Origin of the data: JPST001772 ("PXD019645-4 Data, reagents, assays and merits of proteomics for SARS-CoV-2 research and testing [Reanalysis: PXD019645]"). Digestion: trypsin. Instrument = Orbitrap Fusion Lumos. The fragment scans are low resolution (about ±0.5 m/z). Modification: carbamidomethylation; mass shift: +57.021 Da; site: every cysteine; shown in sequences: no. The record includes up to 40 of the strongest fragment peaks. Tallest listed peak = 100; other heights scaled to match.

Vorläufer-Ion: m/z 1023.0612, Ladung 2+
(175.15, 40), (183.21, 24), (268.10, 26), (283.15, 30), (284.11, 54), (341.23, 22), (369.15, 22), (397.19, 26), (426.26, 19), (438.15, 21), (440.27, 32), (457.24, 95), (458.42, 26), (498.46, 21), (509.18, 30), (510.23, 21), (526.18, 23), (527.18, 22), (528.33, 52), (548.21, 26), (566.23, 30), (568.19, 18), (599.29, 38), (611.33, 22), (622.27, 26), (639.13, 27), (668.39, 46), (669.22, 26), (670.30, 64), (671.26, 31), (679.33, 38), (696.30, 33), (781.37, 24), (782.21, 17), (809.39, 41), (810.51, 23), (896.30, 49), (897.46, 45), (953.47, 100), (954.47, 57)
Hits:
* LPGEGNAGLLGLGPEAAAPGKR (99%)
Modified residues: none
Calculated mass: 2044.1065 Da
Precursor mass error: +0.6 ppm
Matched intensity: 63%
Bond coverage: 12 of 21
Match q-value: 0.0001
Precursor neutral mass: 2044.108 Da
Matched peaks: 175.15 y1 | 457.24 y4 | 528.33 y5 | 599.29 y6 | 670.30 y7 | 953.47 y10 | 268.10 b3 | 397.19 b4 | 568.19 b6 | 639.13 b7 | 696.30 b8 | 809.39 b9 | 622.27 b7-NH3 | 679.33 b8-NH3 | 183.21 a2 | 369.15 a4 | 426.26 a5 | 611.33 a7 | 781.37 a9 or y8-H2O | 458.42 y4 13C | 671.26 y7 13C | 810.51 b9 13C | 954.47 y10 13C